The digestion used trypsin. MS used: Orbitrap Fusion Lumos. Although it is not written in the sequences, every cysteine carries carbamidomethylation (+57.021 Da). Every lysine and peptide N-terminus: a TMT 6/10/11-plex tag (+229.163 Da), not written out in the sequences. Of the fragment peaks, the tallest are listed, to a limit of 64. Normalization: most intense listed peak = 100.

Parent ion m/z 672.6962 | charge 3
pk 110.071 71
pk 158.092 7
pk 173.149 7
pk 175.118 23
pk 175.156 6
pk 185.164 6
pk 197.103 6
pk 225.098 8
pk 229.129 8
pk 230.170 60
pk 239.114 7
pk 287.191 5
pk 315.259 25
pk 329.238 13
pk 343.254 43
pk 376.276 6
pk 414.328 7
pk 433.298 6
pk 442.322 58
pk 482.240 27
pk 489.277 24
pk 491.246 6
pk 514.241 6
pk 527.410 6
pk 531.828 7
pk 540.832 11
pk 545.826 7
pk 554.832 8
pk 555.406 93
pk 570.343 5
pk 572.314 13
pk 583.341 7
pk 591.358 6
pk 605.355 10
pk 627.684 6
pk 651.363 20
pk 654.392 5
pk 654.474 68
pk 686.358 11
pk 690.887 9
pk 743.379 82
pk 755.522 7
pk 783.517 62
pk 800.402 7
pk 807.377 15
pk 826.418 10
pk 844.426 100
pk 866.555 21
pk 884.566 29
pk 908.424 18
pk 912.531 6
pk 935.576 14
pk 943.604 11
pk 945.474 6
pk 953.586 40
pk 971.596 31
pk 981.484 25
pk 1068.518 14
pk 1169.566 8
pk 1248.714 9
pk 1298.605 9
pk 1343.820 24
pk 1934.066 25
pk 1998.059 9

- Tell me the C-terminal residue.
  R, arginine.

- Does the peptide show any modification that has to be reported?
  Yes. The peptide carries the following: oxidation on M12.

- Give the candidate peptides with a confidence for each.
  1. IVLVETSHTGNM(ox)GSVAR, 0.99

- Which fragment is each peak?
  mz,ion
110.07,H immonium
158.09,y1-NH3
175.12,y1
197.10,int SH-CO
225.10,int SH
229.13,y2-NH3
230.17,cleaved tag
239.11,int HT
315.26,a1
343.25,b1
414.33,a2
442.32,b2
489.28,y5
514.24,y10-H2O 2+
527.41,a3
545.83,b8-H2O 2+
554.83,b8 2+
555.41,b3
572.31,y6-CH4SO
605.36,b9 2+
651.36,precursor-CH4SO 3+
654.47,b4
686.36,y7-CH4SO
690.89,b11 2+
743.38,y8-CH4SO
755.52,a5
783.52,b5
807.38,y8
844.43,y9-CH4SO
866.56,b6-H2O
884.57,b6
908.42,y9
943.60,a7
953.59,b7-H2O
971.60,b7
981.48,y10-CH4SO
1068.52,y11-CH4SO
1169.57,y12-CH4SO
1248.71,b10-H2O
1298.61,y13-CH4SO

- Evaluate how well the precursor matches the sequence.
  Taking 672.6964 as the calculated m/z, the error equals -0.2 ppm.